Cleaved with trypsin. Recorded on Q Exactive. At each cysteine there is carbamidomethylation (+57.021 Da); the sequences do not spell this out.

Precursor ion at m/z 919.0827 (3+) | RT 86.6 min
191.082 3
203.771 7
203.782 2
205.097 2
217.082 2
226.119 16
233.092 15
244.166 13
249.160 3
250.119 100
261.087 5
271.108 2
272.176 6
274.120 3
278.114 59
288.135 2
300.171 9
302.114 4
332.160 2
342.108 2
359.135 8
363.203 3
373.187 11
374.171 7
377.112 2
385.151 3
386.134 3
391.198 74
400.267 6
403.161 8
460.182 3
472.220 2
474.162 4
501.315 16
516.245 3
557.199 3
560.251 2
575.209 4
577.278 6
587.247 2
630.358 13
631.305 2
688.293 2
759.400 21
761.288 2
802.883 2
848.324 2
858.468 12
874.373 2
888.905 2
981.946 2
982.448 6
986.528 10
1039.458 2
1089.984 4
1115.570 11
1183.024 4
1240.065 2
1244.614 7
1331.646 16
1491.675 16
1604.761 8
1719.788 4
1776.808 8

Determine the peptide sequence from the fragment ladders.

The neutral mass of the precursor (m/z 919.0827, 3+) is 2754.226 Da.

The y ions, taken from the C-terminus, build up from water plus a proton (19.018):
y2 244.166: +225.148 = a gap, perhaps K + P
y3 400.267: +156.101 = R
y4 501.315: +101.048 = T
y5 630.358: +129.043 = E
y6 759.400: +129.042 = E
y7 858.468: +99.068 = V
y8 986.528: +128.060 = Q
y9 1115.570: +129.042 = E
y10 1244.614: +129.044 = E
y11 1331.646: +87.032 = S
y12 1491.675: +160.029 = C(+57.02)
y13 1604.761: +113.086 = L/I
y14 1719.788: +115.027 = D
y15 1776.808: +57.020 = G
The gap from the last y ion to the whole peptide (MH+) is 978.43, which corresponds to an unassigned stretch

b series, N-terminal end first, starting from the mass of a proton (1.007):
b2 278.114: +277.107 = a gap, perhaps N + Y
b3 391.198: +113.084 = L/I
b4 577.278: +186.080 = W

Joining the ladders at b 577.278 and y 1776.808: 402.15 = an unassigned stretch

The steps fix [gap 277.107]LW[gap 402.15]GDLCSEEQVEETR[gap 225.148], where a mass stands for residues that they leave open. L = Leu or Ile.

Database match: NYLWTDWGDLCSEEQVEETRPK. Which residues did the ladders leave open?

277.107 = NY (calculated 277.106)
402.15 = TDW (calculated 402.154)
225.148 = PK (calculated 225.148)
Its calculated mass is 2754.223 Da, and the precursor gives 2754.226.

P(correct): 0.99
Fragment assignments: a2 at 250.119 | b3 at 391.198 | b2 at 278.114 | y6 at 759.400 | y11 at 1331.646 | y4 at 501.315 | y12 at 1491.675 | y5 at 630.358 | y2 at 244.166 | y7 at 858.468 | b3-H2O at 373.187 | y9 at 1115.570 | y8 at 986.528 | internal LW at 300.171 | internal DWG at 359.135 | y15 at 1776.808 | y13 at 1604.761 | internal WTD at 403.161 | b3-NH3 at 374.171 | y10 at 1244.614 | y3 at 400.267 | b4 at 577.278 | internal LW-CO at 272.176 | b2-NH3 at 261.087 | y18++ at 1089.984 | y19++ at 1183.024 | y14 at 1719.788 | internal DW at 302.114 | internal DWGD at 474.162 | internal LWTD at 516.245 | internal WTD-H2O at 385.151 | internal LC at 274.120 | a3 at 363.203 | internal TDWG at 460.182 | internal WGDL at 472.220 | y15++ at 888.905 | internal WT at 288.135 | y17++ at 1039.458 | y13++ at 802.883 | b4-NH3 at 560.251 | internal CSE at 377.112 | internal TD at 217.082 | y16++ at 981.946